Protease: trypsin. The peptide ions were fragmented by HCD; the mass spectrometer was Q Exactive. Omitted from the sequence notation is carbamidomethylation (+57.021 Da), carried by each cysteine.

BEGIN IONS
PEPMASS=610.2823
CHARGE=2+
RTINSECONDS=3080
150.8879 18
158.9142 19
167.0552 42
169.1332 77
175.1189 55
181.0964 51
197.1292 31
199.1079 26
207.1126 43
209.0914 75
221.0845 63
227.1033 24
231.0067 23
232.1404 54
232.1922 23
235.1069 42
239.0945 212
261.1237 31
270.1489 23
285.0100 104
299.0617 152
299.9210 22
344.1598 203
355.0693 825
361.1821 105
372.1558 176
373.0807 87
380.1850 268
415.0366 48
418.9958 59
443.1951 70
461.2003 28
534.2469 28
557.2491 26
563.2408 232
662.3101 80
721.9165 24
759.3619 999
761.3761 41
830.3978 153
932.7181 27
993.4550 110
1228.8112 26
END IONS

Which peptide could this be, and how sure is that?
EPYAPVSDEGR 99%

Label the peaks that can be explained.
{"169.13": "internal-PV-CO", "175.12": "y1", "197.13": "internal-PV", "199.11": "a2", "207.11": "internal-YA-CO", "209.09": "b2-H2O", "227.10": "b2", "232.14": "y2", "235.11": "internal-YA", "261.12": "internal-PY", "344.16": "y3-NH3", "361.18": "y3", "372.16": "b3-H2O", "380.19": "y7 2+", "443.20": "b4-H2O", "461.20": "b4", "563.24": "y5", "662.31": "y6", "759.36": "y7", "830.40": "y8", "993.46": "y9"}

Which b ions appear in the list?
b2 and b4.

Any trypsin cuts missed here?
Zero missed sites.

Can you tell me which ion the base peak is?
Ion y7 is the peak at m/z 759.3619: the last 7 residues (PVSDEGR), charge 1+.

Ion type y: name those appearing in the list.
y1, y2, y3, y5, y6, y7, y8 and y9.